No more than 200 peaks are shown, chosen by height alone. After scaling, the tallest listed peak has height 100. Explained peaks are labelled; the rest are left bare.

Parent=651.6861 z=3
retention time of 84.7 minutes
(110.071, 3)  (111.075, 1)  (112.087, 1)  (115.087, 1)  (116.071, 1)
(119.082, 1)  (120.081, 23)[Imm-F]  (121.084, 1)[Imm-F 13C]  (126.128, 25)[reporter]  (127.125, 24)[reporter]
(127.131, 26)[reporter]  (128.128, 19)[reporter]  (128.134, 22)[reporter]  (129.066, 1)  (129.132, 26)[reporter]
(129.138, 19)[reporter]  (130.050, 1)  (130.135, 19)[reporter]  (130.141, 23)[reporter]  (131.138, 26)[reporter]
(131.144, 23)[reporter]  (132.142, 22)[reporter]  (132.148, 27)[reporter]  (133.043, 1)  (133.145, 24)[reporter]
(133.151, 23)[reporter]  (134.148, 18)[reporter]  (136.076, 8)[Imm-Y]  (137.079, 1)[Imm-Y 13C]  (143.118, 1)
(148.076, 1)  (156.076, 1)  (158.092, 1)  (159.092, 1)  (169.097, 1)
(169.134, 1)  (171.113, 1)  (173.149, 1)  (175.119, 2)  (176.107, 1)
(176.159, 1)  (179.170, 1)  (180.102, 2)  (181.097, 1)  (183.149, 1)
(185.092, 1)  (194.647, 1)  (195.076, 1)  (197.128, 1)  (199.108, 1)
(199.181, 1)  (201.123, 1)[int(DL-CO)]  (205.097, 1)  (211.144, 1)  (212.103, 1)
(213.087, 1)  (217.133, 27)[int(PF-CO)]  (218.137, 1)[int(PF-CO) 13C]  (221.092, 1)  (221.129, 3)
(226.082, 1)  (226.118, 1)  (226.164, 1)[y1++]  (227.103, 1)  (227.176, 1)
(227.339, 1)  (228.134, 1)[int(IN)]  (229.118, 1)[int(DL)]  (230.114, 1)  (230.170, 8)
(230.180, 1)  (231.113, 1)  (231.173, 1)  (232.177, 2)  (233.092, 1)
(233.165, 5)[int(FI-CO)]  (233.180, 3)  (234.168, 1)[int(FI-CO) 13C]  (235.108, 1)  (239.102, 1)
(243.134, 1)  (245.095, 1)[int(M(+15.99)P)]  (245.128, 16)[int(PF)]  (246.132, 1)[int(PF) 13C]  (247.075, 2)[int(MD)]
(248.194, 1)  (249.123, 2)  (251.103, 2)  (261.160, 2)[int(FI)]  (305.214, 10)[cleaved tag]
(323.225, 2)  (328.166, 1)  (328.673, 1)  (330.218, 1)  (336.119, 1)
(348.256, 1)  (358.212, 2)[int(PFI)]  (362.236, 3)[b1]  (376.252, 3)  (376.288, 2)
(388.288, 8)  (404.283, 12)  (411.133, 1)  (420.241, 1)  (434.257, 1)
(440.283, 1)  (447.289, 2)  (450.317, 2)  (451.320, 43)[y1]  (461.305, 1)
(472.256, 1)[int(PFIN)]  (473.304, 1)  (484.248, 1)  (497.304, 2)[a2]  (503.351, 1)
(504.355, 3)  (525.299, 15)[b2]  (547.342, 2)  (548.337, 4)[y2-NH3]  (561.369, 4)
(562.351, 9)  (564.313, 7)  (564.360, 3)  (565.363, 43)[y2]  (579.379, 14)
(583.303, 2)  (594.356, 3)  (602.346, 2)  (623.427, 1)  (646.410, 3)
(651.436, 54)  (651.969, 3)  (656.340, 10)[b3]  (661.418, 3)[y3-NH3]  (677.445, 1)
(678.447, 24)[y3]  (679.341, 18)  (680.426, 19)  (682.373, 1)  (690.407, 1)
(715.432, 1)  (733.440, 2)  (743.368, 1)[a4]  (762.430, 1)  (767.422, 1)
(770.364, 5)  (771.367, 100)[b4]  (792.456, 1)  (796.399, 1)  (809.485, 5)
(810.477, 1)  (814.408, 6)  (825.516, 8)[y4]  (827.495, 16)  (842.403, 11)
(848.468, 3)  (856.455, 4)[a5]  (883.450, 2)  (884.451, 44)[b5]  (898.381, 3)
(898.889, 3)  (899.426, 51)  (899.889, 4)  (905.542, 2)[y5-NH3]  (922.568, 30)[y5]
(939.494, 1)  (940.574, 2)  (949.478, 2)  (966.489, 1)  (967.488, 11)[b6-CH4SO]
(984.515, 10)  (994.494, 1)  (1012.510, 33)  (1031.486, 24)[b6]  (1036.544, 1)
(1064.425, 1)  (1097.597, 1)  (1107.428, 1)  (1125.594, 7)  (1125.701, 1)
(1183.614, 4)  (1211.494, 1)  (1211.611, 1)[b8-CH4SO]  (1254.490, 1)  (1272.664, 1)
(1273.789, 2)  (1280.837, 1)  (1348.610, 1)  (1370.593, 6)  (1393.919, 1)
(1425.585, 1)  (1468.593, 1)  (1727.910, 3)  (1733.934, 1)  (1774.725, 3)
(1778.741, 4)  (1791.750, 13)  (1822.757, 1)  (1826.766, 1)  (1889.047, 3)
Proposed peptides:
  (+304.21)-GYMDLM(+15.99)PFINK(+304.21)	confident
Theoretical neutral mass: 1952.0397 Da
Mass error: -1.6 ppm
Backbone bonds with an ion: 10 of 10
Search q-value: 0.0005
Protein: Thioredoxin-like protein 1 (Txnl1, Q920J4)
Position in protein: 122-132
Organism: Rattus norvegicus
Stretches of unproven order: none

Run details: Sample source (organism): Rattus norvegicus. Experimental condition: material: hippocampus; time: young adult (8 weeks old at start); tmt mix: ethanol gavage and water gavage rats; fraction: 13. Protease for the digest: trypsin. The instrument in this experiment was Q Exactive HF.